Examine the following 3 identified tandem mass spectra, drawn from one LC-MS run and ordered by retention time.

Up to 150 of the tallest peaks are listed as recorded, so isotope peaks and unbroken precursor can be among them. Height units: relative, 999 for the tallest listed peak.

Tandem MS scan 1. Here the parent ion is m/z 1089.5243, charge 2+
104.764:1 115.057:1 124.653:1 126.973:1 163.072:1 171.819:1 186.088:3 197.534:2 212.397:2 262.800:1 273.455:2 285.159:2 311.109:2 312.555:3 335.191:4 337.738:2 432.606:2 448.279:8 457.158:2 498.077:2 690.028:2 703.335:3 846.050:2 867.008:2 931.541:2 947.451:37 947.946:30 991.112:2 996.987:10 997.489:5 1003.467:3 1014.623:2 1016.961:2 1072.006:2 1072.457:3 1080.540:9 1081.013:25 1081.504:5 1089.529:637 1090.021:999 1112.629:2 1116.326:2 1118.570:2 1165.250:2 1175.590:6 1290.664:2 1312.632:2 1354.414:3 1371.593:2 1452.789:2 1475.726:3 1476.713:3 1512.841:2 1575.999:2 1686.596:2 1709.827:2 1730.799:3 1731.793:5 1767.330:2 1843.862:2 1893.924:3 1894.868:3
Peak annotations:
335.191,y3
448.279,y4
1118.570,y10
1175.590,y11
1312.632,y12
1475.726,y13
1709.827,y15
1893.924,y17
947.451,y17^2+
996.987,y18^2+
186.088,b2
285.159,b3
703.335,b7
1003.467,b9
1730.799,b16
1843.862,b17
1080.540,p-18^2+
1081.013,p-17^2+
1089.529,p^2+
947.946,y17^2+ isotope
997.489,y18^2+ isotope
1090.021,p^2+ isotope
1731.793,b16 isotope
Putative peptide: GQVPSSFYHGANQELDLSTK [high, 90%]
Modified residues: none; Precursor mass error: -2.2 ppm; Cleavages seen: 9 of 19

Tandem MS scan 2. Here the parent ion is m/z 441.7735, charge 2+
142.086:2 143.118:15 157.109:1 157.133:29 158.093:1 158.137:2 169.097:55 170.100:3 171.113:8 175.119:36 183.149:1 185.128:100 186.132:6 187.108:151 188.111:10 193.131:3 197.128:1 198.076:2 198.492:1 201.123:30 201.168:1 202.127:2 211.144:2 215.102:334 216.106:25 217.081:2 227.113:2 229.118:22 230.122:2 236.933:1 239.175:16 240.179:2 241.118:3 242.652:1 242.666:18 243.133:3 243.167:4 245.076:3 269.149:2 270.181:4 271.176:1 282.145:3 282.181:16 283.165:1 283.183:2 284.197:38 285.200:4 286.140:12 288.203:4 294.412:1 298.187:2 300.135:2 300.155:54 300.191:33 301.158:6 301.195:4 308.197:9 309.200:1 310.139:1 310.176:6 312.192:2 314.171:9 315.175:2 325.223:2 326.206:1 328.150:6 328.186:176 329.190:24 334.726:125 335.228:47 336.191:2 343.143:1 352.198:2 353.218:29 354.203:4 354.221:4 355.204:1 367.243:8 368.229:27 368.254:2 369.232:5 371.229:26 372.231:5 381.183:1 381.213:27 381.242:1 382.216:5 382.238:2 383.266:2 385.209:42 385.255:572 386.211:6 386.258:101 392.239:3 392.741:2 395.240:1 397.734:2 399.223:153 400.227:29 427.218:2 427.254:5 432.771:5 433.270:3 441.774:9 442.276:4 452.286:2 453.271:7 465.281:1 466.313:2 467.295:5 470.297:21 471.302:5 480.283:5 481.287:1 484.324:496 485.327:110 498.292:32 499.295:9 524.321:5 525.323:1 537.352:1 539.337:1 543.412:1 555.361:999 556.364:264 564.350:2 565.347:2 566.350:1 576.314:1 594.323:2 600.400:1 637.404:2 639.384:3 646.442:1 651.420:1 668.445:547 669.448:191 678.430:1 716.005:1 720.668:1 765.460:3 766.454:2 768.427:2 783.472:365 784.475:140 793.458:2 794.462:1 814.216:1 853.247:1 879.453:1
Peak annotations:
175.119,y1
288.203,y2
385.255,y3
484.324,y4
242.666,y4^2+
555.361,y5
668.445,y6
334.726,y6^2+
783.472,y7
392.239,y7^2+
215.102,b2
328.186,b3
399.223,b4
498.292,b5
157.109,y1-18
158.093,y1-17
271.176,y2-17
367.243,y3-18
368.229,y3-17
466.313,y4-18
467.295,y4-17
651.420,y6-17
765.460,y7-18
310.176,b3-18
381.213,b4-18
480.283,b5-18
187.108,a2
300.191,a3
371.229,a4
470.297,a5
432.771,p-18^2+
441.774,p^2+
143.118,internal AV-28
157.133,internal IA-28
171.113,internal AV
183.149,internal PL-28
185.128,internal IA
197.128,internal VP
201.123,internal DI-28
211.144,internal PL
229.118,internal DI
284.197,internal IAV
300.155,internal DIA
158.137,internal IA-28 isotope
186.132,internal IA isotope
188.111,a2 isotope
202.127,internal DI-28 isotope
216.106,b2 isotope
230.122,internal DI isotope
243.167,y4^2+ isotope
285.200,internal IAV isotope
301.158,internal DIA isotope
301.195,a3 isotope
329.190,b3 isotope
335.228,y6^2+ isotope
369.232,y3-17 isotope
372.231,a4 isotope
382.216,b4-18 isotope
386.258,y3 isotope
392.741,y7^2+ isotope
400.227,b4 isotope
433.270,p-18^2+ isotope
442.276,p^2+ isotope
471.302,a5 isotope
481.287,b5-18 isotope
485.327,y4 isotope
499.295,b5 isotope
556.364,y5 isotope
669.448,y6 isotope
784.475,y7 isotope
Putative peptide: VDIAVPLR [very high, 99%]
Modified residues: none; Precursor mass error: -1.1 ppm; Cleavages seen: 7 of 7

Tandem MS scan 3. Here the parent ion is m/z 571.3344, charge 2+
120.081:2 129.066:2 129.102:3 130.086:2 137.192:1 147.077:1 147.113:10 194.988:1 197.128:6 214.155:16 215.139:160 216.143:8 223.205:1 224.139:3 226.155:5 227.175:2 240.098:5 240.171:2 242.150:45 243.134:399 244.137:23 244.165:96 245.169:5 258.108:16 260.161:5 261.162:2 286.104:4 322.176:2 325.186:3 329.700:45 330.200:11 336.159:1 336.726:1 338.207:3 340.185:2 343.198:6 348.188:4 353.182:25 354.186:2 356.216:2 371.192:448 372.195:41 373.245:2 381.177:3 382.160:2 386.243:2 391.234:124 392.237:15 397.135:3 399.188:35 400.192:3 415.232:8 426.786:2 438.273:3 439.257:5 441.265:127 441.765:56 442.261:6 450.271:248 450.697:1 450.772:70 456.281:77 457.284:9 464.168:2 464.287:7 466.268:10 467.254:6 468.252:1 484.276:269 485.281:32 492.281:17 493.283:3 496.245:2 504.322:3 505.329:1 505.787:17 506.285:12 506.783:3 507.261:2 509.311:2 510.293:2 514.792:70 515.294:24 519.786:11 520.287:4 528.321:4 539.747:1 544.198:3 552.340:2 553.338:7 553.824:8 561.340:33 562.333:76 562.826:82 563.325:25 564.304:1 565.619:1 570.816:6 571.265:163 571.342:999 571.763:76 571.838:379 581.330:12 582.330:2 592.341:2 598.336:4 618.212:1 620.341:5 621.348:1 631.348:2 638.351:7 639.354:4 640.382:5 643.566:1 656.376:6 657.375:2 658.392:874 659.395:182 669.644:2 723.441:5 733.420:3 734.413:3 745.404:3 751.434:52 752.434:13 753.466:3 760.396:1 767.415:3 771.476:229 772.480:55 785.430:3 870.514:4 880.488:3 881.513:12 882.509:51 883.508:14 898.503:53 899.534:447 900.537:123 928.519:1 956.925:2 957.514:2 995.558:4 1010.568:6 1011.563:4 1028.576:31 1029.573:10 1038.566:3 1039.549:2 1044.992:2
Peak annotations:
147.113,y1
244.165,y2
391.234,y3
504.322,y4
561.340,y5
658.392,y6
329.700,y6^2+
771.476,y7
386.243,y7^2+
899.534,y8
450.271,y8^2+
1028.576,y9
514.792,y9^2+
243.134,b2
371.192,b3
484.276,b4
581.330,b5
638.351,b6
751.434,b7
898.503,b8
995.558,b9
129.102,y1-18
130.086,y1-17
226.155,y2-18
882.509,y8-17
1010.568,y9-18
505.787,y9-18^2+
353.182,b3-18
466.268,b4-18
467.254,b4-17
564.304,b5-17
620.341,b6-18
733.420,b7-18
734.413,b7-17
880.488,b8-18
215.139,a2
343.198,a3
456.281,a4
553.338,a5
723.441,a7
870.514,a8
562.333,p-18^2+
562.826,p-17^2+
214.155,internal QL-28
240.098,internal EQ-18
242.150,internal QL
258.108,internal EQ
261.162,internal IF
415.232,internal PGIF
120.081,immonium F
216.143,a2 isotope
244.137,b2 isotope
245.169,y2 isotope
330.200,y6^2+ isotope
354.186,b3-18 isotope
372.195,b3 isotope
392.237,y3 isotope
450.772,y8^2+ isotope
457.284,a4 isotope
485.281,b4 isotope
505.329,y4 isotope
506.285,y9-18^2+ isotope
506.783,y9-18^2+ 2nd isotope
515.294,y9^2+ isotope
563.325,p-17^2+ isotope
582.330,b5 isotope
621.348,b6-18 isotope
639.354,b6 isotope
659.395,y6 isotope
752.434,b7 isotope
772.480,y7 isotope
883.508,y8-17 isotope
900.537,y8 isotope
1011.563,y9-18 isotope
1029.573,y9 isotope
Putative peptide: LEQLPGIFPK [very high, 99%]
Modified residues: none; Precursor mass error: -0.0 ppm; Cleavages seen: 9 of 9

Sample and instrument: Sample details: run type: standard. Fragmentation mode: HCD. Source: synthetic peptides.